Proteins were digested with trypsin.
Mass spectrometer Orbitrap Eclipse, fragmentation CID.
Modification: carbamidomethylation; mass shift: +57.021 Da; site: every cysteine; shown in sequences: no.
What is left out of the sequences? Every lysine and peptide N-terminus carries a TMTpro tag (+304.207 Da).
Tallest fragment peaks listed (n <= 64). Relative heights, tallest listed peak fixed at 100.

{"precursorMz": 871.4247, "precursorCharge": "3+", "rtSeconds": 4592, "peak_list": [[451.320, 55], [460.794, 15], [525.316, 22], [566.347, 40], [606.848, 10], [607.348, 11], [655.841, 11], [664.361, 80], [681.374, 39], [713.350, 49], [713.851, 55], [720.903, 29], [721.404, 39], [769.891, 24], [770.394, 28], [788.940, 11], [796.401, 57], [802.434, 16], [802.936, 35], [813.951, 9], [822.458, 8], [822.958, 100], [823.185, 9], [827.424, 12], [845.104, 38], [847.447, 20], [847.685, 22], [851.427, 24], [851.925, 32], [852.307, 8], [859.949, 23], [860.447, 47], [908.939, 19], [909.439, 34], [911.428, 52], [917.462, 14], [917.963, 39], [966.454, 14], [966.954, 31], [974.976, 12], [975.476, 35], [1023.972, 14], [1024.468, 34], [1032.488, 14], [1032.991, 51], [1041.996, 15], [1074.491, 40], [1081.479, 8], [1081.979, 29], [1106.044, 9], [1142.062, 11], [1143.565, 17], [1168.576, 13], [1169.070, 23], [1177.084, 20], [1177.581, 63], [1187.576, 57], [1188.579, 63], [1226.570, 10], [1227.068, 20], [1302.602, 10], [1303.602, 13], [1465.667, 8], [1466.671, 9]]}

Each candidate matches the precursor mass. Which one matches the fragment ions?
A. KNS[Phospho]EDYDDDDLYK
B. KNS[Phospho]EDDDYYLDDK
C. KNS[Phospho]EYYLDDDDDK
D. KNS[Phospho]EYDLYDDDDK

Candidate D.

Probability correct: 99%
Annotated peaks:
m/z 664.36: b6-H3PO4++
m/z 1188.58: y7+ iso1
m/z 796.40: y4+
m/z 1187.58: y7+
m/z 451.32: y1+
m/z 713.85: b6++ iso1
m/z 911.43: y5+
m/z 713.35: b6++
m/z 860.45: b9-H3PO4++ iso1
m/z 566.35: y2+
m/z 1074.49: y6+
m/z 681.37: y3+
m/z 721.40: b7-H3PO4++ iso1
m/z 909.44: b9++ iso1
m/z 1024.47: b11++ iso1
m/z 851.93: b8++ iso1
m/z 966.95: b10++ iso1
m/z 720.90: b7-H3PO4++
m/z 770.39: b7++ iso1
m/z 769.89: b7++
m/z 851.43: b8++
m/z 859.95: b9-H3PO4++
m/z 525.32: b4-H3PO4++
m/z 908.94: b9++
m/z 802.43: b8-H3PO4++
m/z 460.79: b3-H3PO4++
m/z 1032.49: b12-H3PO4++
m/z 966.45: b10++
m/z 1023.97: b11++
m/z 917.46: b10-H3PO4++
m/z 1303.60: y8+ iso1
m/z 974.98: b11-H3PO4++
m/z 655.84: b5++
m/z 607.35: b5-H3PO4++ iso1
m/z 606.85: b5-H3PO4++
m/z 1302.60: y8+
m/z 1466.67: y9+ iso1
m/z 1081.48: b12++
m/z 1465.67: y9+